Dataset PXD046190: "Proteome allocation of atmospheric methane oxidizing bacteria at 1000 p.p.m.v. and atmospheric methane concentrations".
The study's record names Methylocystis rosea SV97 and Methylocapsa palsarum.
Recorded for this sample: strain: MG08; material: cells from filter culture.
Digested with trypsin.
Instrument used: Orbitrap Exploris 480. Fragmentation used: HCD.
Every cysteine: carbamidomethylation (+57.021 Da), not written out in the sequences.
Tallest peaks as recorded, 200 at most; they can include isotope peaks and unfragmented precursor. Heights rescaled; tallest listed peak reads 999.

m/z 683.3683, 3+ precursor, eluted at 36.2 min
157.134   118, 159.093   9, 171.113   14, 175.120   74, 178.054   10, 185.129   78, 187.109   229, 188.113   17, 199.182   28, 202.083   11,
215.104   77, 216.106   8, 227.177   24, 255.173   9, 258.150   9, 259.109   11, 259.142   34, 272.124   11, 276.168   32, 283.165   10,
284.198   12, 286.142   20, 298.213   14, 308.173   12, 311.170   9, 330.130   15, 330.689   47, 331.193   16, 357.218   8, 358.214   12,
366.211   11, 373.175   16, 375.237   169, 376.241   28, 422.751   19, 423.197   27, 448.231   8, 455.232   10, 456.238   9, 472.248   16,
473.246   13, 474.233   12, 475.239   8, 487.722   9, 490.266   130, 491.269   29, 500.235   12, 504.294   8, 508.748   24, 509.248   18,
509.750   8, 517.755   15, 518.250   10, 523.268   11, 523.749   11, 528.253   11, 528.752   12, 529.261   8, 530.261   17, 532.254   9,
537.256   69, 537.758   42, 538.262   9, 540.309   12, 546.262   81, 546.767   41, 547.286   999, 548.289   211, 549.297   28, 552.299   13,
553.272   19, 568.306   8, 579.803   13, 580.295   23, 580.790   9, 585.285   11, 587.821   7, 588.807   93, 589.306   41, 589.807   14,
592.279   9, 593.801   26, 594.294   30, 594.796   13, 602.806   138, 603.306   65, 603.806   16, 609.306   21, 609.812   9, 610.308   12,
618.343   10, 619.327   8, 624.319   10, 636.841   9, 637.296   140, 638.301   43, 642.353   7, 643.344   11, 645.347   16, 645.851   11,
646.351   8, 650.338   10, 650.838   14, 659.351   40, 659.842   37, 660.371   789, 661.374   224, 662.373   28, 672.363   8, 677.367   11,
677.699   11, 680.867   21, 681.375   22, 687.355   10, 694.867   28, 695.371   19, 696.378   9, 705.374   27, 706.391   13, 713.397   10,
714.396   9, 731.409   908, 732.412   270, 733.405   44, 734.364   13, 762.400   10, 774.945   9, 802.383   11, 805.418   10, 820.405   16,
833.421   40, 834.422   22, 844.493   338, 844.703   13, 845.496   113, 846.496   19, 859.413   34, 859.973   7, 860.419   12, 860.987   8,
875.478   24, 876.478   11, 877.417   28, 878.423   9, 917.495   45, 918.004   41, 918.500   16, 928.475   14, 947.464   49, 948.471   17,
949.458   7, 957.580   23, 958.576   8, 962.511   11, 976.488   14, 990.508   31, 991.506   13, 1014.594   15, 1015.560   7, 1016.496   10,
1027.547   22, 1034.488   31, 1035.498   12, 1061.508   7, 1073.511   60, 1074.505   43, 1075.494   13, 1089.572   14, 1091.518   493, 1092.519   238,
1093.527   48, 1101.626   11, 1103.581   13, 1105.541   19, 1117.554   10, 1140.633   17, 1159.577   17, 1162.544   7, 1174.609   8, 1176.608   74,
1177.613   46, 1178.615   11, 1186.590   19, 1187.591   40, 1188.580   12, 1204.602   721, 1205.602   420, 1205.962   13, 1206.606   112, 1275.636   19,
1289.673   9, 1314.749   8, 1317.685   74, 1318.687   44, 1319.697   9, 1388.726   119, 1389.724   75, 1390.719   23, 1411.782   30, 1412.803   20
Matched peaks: -
Assignment: no confident match
Neutral mass: 2047.083 Da